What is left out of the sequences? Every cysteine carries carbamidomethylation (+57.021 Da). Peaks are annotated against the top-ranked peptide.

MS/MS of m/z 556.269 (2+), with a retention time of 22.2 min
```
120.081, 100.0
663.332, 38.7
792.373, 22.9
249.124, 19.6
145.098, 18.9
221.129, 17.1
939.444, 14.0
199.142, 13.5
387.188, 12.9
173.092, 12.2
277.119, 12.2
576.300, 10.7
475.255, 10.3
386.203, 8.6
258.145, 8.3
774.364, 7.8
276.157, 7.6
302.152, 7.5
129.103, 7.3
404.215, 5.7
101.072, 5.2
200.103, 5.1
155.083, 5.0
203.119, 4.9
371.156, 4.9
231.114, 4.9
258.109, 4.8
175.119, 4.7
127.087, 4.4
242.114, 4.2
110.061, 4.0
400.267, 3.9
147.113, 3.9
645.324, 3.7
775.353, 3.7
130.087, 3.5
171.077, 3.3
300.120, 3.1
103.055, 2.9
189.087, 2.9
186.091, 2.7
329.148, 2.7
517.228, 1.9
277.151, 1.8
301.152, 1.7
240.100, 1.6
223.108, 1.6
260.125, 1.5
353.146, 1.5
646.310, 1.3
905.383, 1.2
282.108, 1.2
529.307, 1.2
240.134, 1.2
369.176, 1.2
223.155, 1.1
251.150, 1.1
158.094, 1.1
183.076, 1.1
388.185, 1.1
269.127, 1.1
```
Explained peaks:
- 147.113: y1 +K
- 276.157: y2 +E
- 404.215: y3 +Q
- 475.255: y4 +A
- 576.300: y5 +T
- 663.332: y6 +S
- 792.373: y7 +E
- 939.444: y8 +F
- 173.092: b2 +AT
- 129.103: y1-H2O
- 130.087: y1-NH3
- 258.145: y2-H2O
- 386.203: y3-H2O
- 387.188: y3-NH3
- 645.324: y6-H2O
- 646.310: y6-NH3
- 774.364: y7-H2O
- 775.353: y7-NH3
- 155.083: b2-H2O
- 302.152: b3-H2O
- 145.098: a2
- 171.077: ST-H2O internal
- 189.087: ST internal
- 200.103: AQ internal
- 221.129: TF-CO internal
- 231.114: TF-H2O internal
- 240.100: QE-H2O internal
- 242.114: STA-H2O internal
- 249.124: TF internal
- 258.109: QE internal
- 260.125: STA internal
- 277.119: FE internal
- 301.152: TAQ internal
- 329.148: AQE internal
- 388.185: STAQ internal
- 101.072: Imm-Q
- 120.081: Imm-F
Match: ATFESTAQEK 0.99
Modified residues: none | Intensity explained: 86% | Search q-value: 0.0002 | Neutral mass: 1110.523 Da

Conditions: The protease used was trypsin. The instrument used was Q Exactive.